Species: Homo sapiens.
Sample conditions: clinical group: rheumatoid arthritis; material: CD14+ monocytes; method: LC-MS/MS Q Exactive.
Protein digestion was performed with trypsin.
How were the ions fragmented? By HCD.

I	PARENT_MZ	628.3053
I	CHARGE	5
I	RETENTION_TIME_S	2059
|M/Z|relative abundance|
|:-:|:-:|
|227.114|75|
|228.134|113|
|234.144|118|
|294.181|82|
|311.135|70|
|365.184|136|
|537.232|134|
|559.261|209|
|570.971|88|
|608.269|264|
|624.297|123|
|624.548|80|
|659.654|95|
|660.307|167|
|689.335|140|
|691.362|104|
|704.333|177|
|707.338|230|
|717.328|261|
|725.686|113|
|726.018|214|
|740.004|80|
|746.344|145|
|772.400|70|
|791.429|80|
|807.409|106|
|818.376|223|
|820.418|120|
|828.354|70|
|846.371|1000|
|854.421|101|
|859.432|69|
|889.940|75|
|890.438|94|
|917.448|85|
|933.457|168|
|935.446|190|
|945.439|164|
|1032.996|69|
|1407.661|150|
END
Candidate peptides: {"SRWETGEVQAQSAAKTPSC[Carbamidomethyl]KDIVAGDMSK": "99%"}
Error: -0.5 ppm; Share of listed intensity explained: 77%; Measured neutral mass: 3136.490 Da
Labelled peaks: 846.371 -> b(7), 608.269 -> y(6), 717.328 -> b(6), 707.338 -> y(7), 818.376 -> a(7), 559.261 -> b(4), 935.446 -> y(9), 704.333 -> y(13)(2+), 933.457 -> y(18)(2+), 660.307 -> b(5), 945.439 -> b(8), 1407.661 -> y(13), 746.344 -> y(14)-NH3(2+), 689.335 -> a(6), 365.184 -> y(3), 537.232 -> y(5), 820.418 -> y(8), 234.144 -> y(2), 228.134 -> int(VQ), 854.421 -> y(16)(2+), 890.438 -> y(17)(2+)+i, 917.448 -> a(8), 889.940 -> y(17)(2+), 227.114 -> b(2)-NH3, 828.354 -> b(7)-H2O, 1032.996 -> y(20)(2+)